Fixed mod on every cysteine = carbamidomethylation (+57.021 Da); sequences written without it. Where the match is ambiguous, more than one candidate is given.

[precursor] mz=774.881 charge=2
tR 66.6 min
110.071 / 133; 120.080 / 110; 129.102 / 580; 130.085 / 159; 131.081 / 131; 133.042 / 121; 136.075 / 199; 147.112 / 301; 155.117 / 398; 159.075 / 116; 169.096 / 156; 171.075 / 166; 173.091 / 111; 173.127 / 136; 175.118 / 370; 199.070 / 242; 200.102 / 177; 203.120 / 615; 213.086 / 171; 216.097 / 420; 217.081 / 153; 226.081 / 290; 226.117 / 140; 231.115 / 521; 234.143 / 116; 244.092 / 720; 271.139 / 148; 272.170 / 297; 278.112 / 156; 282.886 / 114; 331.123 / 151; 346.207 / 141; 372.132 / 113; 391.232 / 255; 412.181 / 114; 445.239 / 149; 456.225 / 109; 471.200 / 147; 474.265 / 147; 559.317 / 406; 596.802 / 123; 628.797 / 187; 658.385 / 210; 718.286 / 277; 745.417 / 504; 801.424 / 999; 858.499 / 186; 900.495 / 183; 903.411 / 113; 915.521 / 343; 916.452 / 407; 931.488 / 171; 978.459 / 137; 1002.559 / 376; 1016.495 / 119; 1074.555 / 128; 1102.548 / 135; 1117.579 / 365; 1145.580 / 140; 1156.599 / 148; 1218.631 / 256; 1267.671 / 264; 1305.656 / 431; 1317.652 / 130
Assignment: NESTDSGLSVSSLPR, probability 0.99
Mods: none; Molecular formula: C62H105N19O27; Bond coverage: 11 of 14; From protein: Transcriptional coactivator YAP1-like (LOC115594259, A0A671WMR2); Species: Sparus aurata; Measured neutral mass: 1547.747 Da
Explained peaks:
  175.12 y1
  216.10 a2
  226.08 b2-H2O
  244.09 b2
  272.17 y2
  331.12 b3
  559.32 y5
  658.39 y6
  745.42 y7
  858.50 y8
  915.52 y9
  1002.56 y10
  1117.58 y11
  1218.63 y12
  1305.66 y13

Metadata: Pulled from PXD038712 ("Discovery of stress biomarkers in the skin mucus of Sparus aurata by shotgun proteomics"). The origin of the sample is Sparus aurata. Conditions of this sample: material: skin mucus; treatment: hypoxia. The enzyme used for digestion was trypsin. Acquired on Q Exactive.